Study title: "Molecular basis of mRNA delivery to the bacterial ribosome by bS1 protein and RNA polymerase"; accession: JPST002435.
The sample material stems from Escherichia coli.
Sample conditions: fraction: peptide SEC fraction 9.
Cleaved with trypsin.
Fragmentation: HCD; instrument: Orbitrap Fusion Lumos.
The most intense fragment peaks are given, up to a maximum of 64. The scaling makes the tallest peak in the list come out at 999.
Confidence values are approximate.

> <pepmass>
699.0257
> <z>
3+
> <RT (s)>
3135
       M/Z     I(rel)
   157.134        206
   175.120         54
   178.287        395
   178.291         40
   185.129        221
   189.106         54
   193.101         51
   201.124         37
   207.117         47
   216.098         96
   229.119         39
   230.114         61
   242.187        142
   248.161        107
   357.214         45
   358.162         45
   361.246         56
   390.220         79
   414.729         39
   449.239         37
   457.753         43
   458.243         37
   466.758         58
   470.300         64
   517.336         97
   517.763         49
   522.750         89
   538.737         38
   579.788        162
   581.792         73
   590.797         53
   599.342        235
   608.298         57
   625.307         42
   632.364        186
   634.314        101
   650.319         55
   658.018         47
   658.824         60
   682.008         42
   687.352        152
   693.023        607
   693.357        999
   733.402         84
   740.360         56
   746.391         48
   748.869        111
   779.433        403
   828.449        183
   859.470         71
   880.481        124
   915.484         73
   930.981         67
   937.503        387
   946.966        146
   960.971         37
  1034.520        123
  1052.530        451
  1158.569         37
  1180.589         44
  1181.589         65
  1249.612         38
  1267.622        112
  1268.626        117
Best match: LKDLETQSQDGTFDK(fo)LTK [90%]
PTMs: formylation on K15; Elemental formula: C90H147N23O34; Backbone bonds with an ion: 14 of 17; From protein: Small ribosomal subunit protein uS2 (rpsB, P0A7V2); Location: 114-131
Interpreted peaks: 201.124 [internal DL-CO], 216.098 [internal QS], 229.119 [internal DL], 230.114 [internal TQ], 242.187 [b2], 248.161 [y2], 357.214 [b3], 358.162 [internal DLE], 361.246 [y3], 390.220 [y6^2+], 414.729 [b7^2+], 449.239 [b8-H2O^2+], 458.243 [b8^2+], 470.300 [b4], 517.336 [y4], 517.763 [y9-H2O^2+], 579.788 [b10^2+], 581.792 [y10-H2O^2+], 590.797 [y10^2+], 599.342 [b5], 608.298 [b11^2+], 625.307 [y11-H2O^2+], 632.364 [y5], 634.314 [y11^2+], 658.824 [b12^2+], 693.023 [precursor-H2O^3+], 693.357 [precursor-NH3^3+], 740.360 [y13-NH3^2+], 748.869 [y13^2+], 779.433 [y6], 828.449 [b7], 880.481 [y7], 915.484 [b8], 937.503 [y8], 1034.520 [y9-H2O], 1052.530 [y9], 1158.569 [b10], 1180.589 [y10], 1249.612 [y11-H2O], 1267.622 [y11], 1268.626 [y11 M+1]